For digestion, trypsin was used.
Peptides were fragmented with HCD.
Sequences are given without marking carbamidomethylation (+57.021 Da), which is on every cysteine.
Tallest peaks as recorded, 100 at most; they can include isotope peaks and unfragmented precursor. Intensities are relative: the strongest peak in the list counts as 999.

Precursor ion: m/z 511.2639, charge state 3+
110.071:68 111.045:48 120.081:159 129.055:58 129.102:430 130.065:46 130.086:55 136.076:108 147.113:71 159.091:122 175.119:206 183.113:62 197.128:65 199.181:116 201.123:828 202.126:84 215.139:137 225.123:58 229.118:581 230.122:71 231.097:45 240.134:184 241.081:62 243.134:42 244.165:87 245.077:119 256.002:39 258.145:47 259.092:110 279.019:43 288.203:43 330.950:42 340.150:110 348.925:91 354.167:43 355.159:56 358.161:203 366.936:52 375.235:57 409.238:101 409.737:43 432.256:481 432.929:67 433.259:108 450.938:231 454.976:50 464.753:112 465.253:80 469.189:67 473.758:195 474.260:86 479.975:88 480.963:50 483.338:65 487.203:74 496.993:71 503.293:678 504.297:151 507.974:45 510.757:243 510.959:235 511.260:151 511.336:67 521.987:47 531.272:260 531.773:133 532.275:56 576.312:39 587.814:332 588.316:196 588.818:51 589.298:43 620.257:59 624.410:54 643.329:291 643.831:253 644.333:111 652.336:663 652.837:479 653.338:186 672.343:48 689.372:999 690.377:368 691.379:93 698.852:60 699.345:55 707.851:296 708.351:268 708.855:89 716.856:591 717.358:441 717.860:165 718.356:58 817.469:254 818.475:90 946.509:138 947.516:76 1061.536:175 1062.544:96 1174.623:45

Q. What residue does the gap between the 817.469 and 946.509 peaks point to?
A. Delta = 129.040; match: glutamate (E) (residue mass 129.043).

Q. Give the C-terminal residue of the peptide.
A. R, that is, arginine.

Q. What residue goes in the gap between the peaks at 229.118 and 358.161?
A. The difference is 129.043, which corresponds to glutamate (E), residue mass 129.043.

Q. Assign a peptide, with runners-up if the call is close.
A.
1) VEELDEKWAGSLR | 99%

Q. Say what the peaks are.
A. 159.091 (Imm-W), 175.119 (y1), 201.123 (a2), 202.126 (a2 isotope), 215.139 (internal EL-CO), 225.123 (internal EL-H2O), 229.118 (b2), 230.122 (b2 isotope), 231.097 (internal EE-CO), 240.134 (internal EK-H2O), 241.081 (internal EE-H2O), 243.134 (internal EL), 245.077 (internal DE), 258.145 (internal EK), 259.092 (internal EE), 288.203 (y2), 340.150 (b3-H2O), 358.161 (b3), 375.235 (y3), 409.238 (y7++), 409.737 (y7++ isotope), 432.256 (y4), 433.259 (y4 isotope), 464.753 (y8-H2O++), 465.253 (y8-H2O++ isotope), 473.758 (y8++), 474.260 (y8++ isotope), 487.203 (internal EELD), 503.293 (y5), 504.297 (y5 isotope), 511.260 (p+++), 531.272 (y9++), 531.773 (y9++ isotope), 532.275 (y9++ 2nd isotope), 587.814 (y10++), 588.316 (y10++ isotope), 588.818 (y10++ 2nd isotope), 643.329 (y11-H2O++), 643.831 (y11-H2O++ isotope), 644.333 (y11-H2O++ 2nd isotope), 652.336 (y11++), 652.837 (y11++ isotope), 653.338 (y11++ 2nd isotope), 672.343 (y6-NH3), 689.372 (y6), 690.377 (y6 isotope), 691.379 (y6 2nd isotope), 707.851 (y12-H2O++), 708.351 (y12-H2O++ isotope), 708.855 (y12-H2O++ 2nd isotope), 716.856 (y12++), 717.358 (y12++ isotope), 717.860 (y12++ 2nd isotope), 718.356 (y12++ 3rd isotope), 817.469 (y7), 818.475 (y7 isotope), 946.509 (y8), 947.516 (y8 isotope), 1061.536 (y9), 1062.544 (y9 isotope), 1174.623 (y10)

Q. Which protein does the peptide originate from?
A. Neuralized-like protein 4 (NEURL4, Q96JN8), residues 960 to 972.